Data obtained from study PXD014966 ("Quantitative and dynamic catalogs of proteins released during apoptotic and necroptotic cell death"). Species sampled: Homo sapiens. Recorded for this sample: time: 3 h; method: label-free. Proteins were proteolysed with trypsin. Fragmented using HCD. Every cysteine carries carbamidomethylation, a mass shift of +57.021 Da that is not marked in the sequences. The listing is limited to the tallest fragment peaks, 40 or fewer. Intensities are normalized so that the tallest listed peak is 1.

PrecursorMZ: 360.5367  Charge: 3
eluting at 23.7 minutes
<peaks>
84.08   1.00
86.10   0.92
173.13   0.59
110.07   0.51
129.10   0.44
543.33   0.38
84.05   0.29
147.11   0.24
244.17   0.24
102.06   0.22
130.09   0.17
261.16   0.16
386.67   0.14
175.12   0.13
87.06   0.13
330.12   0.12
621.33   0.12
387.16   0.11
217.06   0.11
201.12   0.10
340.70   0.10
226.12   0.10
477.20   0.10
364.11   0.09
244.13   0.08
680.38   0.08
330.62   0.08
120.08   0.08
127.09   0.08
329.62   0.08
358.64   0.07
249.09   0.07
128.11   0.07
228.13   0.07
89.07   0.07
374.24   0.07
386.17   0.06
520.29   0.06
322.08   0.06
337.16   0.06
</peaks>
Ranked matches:
* SLAQHPSALR 0.90
PTMs: none | Elemental formula: C46H78N16O14 | Precursor mass error: -0.1 ppm | Matched intensity: 45% | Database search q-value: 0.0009 | Species: Homo sapiens | Order taken from the database: S1-L2, A3-Q4, P6-L9
Matched peaks:
175.12 y(1)
543.33 y(5)
680.38 y(6)
340.70 y(6)²⁺
201.12 b(2)
173.13 a(2)
244.17 a(3)
337.16 internal-AQH
84.05 immonium Q-NH3
86.10 immonium L/I
110.07 immonium H